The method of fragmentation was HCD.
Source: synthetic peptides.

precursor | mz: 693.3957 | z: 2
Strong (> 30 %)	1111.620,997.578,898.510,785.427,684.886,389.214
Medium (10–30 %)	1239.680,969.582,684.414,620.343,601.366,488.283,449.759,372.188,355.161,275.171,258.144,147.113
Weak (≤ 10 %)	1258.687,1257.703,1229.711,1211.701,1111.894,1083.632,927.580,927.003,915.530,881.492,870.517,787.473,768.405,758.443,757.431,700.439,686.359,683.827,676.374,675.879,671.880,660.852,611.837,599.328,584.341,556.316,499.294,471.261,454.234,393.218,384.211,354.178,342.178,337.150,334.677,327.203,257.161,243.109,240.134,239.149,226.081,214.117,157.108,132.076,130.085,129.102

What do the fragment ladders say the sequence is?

Given a precursor m/z of 693.3957 and a charge of 2+, the neutral mass equals 1384.777 Da.

The y series goes from the C-terminus, and its starting value is water plus a proton (19.018):
y1 147.113: +128.095 = K
y2 275.171: +128.058 = Q
y3 389.214: +114.043 = N
y4 488.283: +99.069 = V
y5 601.366: +113.083 = L/I
y6 700.439: +99.073 = V
y7 787.473: +87.034 = S
y8 915.530: +128.057 = Q
The last y ion falls 470.25 short of MH+, which corresponds to unidentified residues

b ions read from the N-terminal end; the starting point is a proton (1.007):
b? 599.328: +598.321 = unidentified residues
b? 686.359: +87.031 = S
b? 785.427: +99.068 = V
b? 898.510: +113.083 = L/I
b? 997.578: +99.068 = V
b? 1111.620: +114.042 = N
b? 1239.680: +128.060 = Q
Step from the last b ion to MH+ less water: 128.09 = K

Putting the steps together: <gap 470.25>QSVLVNQK. This is not a full sequence. L is written for L/I.

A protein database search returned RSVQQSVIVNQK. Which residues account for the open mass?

The gap of 470.25 is RSVQ, calculated 470.260.
The peptide's calculated mass is 1384.779 Da.

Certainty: 99%
Annotation:
ion	m/z
p-NH3++	684.886
b9+	997.578
b8+	898.510
y3+	389.214
b7+	785.427
b10+	1111.620
y4+	488.283
y3-NH3+	372.188
y2+	275.171
b11+	1239.680
y1+	147.113
b11++	620.343
y2-NH3+	258.144
y5+	601.366
a9+	969.582
b8++	449.759
y1-H2O+	129.102
NQ internal	243.109
y2-H2O+	257.161
a8+	870.517
b7-H2O++	384.211
b7++	393.218
b9++	499.294
b6+	686.359
b5+	599.328
a7+	757.431
VNQ internal	342.178
b10++	556.316
y1-NH3+	130.085
a10+	1083.632
y5-NH3+	584.341
y6+	700.439
y7+	787.473
b11-NH3++	611.837
VN internal	214.117
IVN internal	327.203
b6-H2O++	334.677
b7-NH3+	768.405
y8+	915.530